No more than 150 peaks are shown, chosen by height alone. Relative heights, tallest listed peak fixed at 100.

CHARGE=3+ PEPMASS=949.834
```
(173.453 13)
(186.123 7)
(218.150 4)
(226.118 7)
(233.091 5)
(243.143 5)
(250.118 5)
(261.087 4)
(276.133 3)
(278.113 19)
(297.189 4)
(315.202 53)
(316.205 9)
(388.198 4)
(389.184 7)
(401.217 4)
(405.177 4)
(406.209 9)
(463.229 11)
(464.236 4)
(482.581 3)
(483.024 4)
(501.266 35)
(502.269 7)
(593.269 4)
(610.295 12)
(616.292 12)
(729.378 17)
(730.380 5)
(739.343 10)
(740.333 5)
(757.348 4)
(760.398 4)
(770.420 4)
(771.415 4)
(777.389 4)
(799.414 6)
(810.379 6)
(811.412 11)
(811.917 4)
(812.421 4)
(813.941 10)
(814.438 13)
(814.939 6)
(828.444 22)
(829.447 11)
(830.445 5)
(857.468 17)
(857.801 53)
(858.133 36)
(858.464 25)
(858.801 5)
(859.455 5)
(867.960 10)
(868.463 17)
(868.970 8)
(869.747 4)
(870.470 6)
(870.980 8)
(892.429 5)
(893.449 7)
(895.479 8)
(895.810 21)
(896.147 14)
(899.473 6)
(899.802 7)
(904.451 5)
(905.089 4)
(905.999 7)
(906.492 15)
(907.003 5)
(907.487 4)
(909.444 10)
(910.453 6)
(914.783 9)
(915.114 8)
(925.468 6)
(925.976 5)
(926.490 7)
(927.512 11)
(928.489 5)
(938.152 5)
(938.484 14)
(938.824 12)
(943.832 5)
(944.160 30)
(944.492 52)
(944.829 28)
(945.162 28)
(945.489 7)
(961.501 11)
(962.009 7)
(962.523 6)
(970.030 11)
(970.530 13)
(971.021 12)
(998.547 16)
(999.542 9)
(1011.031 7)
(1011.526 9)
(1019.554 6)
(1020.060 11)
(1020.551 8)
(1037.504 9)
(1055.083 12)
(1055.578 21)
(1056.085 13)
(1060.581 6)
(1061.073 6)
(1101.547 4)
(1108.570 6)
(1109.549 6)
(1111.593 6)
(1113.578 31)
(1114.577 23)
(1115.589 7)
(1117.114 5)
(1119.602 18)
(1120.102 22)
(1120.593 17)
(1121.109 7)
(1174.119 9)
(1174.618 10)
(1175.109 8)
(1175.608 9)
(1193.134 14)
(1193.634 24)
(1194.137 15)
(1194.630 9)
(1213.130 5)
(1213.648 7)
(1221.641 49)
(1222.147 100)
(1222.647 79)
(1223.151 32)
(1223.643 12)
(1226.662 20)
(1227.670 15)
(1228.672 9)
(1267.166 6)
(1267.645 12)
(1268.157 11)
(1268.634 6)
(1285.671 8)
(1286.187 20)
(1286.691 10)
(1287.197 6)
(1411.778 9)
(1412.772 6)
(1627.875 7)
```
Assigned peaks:
ion	m/z
y3	315.20
prec-NH3^3 13C	944.49
y5	501.27
y11	1113.58
prec-NH3^3	944.16
prec-NH3^3 13C3	945.16
prec-NH3^3 13C2	944.83
b23-H2O^2	1193.63
y11 13C	1114.58
y8	828.44
y22^2 13C	1120.10
y26^3 13C	895.81
y21^2 13C	1055.58
y12	1226.66
b2	278.11
y22^2	1119.60
y25^3	857.47
y7	729.38
b16^2 13C	868.46
y10	998.55
b23-H2O^2 13C	1194.14
y12 13C	1227.67
y26^3 13C2	896.15
y23^2	1193.13
y21^2 13C2	1056.09
y16^2 13C	814.44
y19^2 13C	970.53
y6	616.29
y21^2	1055.08
b5	610.30
b4	463.23
y8 13C	829.45
y20^2 13C	1020.06
y9	927.51
b15^2	811.41
y19^2	970.03
b8	909.44
b6	739.34
b22^2 13C	1174.62
y16^2	813.94
b16^2	867.96
y3 13C	316.21
y10 13C	999.54
b9	1037.50
b22^2	1174.12
y12 13C2	1228.67
b3	406.21
y14	1411.78
b23-H2O^2 13C2	1194.63
y26^3	895.48
b16^2 13C2	868.97
y17^2 13C	870.98
y18^2	906.00
y5 13C	502.27
y11 13C2	1115.59
internal KG	186.12
b3-NH3	389.18
y14 13C	1412.77
b8 13C	910.45
b17^2	925.47
y20^2	1019.55
b7	810.38
y16^2 13C2	814.94
y17^2	870.47
y24-NH3^2	1213.13
internal NK	243.14
b8-NH3	892.43
b17^2 13C	925.98
y7 13C	730.38
y8 13C2	830.45
b16-NH3^2	859.46
a2	250.12
prec-H2O^3	943.83
b3-H2O	388.20
internal GFEA	405.18
b15^2 13C2	812.42
b5-NH3	593.27
y15^2	770.42
b15^2 13C	811.92
b2-NH3	261.09
internal SQGK	401.22
y3-H2O	297.19
y2	218.15
b4 13C	464.24
Suggested sequence: YNKGFEAVQALSQGKIDAVVIDGEPAK
Match probability: 0.99
Calculated mass: 2846.4814 Da; Matched intensity: 56%; Cleavages seen: 23 of 26; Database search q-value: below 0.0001; Order taken from the database: G14-K15, G23-E24, A26-K27

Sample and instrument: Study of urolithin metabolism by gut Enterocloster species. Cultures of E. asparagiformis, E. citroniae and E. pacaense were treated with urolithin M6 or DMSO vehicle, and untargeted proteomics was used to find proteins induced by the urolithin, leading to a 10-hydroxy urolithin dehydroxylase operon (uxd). Sample conditions: material: cell lysate; treatment: vehicle (DMSO); time: 4 h. Cleaved with trypsin. Spectra from Orbitrap Fusion.